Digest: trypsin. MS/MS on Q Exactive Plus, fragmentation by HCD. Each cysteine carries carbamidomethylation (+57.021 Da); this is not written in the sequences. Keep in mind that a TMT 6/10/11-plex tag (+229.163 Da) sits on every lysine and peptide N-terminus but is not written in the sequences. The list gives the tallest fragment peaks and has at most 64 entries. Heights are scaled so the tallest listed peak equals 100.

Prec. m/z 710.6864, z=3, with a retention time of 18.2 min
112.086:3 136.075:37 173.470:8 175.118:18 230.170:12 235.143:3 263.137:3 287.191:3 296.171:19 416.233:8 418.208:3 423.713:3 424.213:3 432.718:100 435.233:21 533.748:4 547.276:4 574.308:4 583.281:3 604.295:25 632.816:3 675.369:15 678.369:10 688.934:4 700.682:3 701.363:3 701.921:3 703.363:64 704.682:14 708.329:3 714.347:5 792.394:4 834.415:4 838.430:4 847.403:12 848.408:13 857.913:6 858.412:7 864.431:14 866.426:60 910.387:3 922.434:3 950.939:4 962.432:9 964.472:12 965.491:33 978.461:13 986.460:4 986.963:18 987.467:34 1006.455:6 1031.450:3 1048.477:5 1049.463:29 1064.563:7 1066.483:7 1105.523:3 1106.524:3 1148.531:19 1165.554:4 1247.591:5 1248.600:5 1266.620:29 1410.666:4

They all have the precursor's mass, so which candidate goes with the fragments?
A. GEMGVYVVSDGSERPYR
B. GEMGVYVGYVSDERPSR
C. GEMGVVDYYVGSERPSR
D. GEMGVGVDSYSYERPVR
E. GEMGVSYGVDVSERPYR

Choice A, GEMGVYVVSDGSERPYR.

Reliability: 0.99
Interpreted peaks:
112.086 imm(R-NH3)
136.075 imm(Y)
175.118 y1
230.170 whole tag
235.143 internal-VY-CO
263.137 internal-VY
287.191 b1
296.171 y4^2+
416.233 b2
418.208 y3-NH3
423.713 y7-H2O^2+
424.213 y7-H2O^2+ isotope
432.718 y7^2+
435.233 y3
533.748 y9^2+
547.276 b3
574.308 y4-NH3
583.281 y10^2+
604.295 b4
632.816 y11^2+
675.369 a5
703.363 b5
704.682 precursor-H2O^3+
714.347 y12^2+
792.394 y14^2+
838.430 a6
847.403 y7-NH3
848.408 b14^2+
857.913 y15^2+
858.412 y15^2+ isotope
864.431 y7
866.426 b6
922.434 y16^2+
962.432 y8-NH3
965.491 b7
978.461 b16^2+
1048.477 y9-H2O
1049.463 y9-NH3
1064.563 b8
1066.483 y9
1148.531 y10-NH3
1165.554 y10
1247.591 y11-NH3
1248.600 b10-H2O
1266.620 b10
1410.666 b12